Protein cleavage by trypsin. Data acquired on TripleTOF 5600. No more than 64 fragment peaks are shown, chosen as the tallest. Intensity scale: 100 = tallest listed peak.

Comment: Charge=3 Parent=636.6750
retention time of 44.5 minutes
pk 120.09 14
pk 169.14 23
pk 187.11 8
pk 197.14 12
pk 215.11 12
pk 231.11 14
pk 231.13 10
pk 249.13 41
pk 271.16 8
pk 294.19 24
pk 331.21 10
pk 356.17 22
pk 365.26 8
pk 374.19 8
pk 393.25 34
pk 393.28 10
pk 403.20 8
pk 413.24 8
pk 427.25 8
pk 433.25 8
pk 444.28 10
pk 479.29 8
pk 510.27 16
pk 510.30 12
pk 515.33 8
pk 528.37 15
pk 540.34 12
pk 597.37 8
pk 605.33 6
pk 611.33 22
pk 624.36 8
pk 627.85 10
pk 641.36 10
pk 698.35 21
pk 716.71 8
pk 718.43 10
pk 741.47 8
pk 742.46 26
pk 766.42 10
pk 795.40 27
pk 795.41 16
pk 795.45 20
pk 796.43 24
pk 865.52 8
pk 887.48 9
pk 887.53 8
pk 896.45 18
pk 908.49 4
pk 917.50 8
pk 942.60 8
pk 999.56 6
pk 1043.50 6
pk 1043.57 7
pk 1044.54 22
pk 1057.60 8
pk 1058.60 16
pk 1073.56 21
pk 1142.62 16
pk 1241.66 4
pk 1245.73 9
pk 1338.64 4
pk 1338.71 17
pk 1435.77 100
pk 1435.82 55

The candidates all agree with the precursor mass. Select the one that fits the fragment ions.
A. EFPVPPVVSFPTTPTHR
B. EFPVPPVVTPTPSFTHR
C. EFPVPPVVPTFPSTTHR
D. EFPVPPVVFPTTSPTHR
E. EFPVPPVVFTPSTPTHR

EFPVPPVVFTPSTPTHR, choice E. Matching b and y ions: 10 for A, 8 for B, 9 for C, 11 for D and 13 for E.

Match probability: 0.99
Fragment annotation:
249.13	a2
356.17	b3-H2O
393.25	VPPV internal
413.24	y3
510.27	y4
611.33	y5
641.36	PPVVFT internal
698.35	y6
766.42	b7
795.41	y7
865.52	b8
896.45	y8
1043.50	y9
1142.62	y10
1241.66	y11
1338.71	y12
1435.77	y13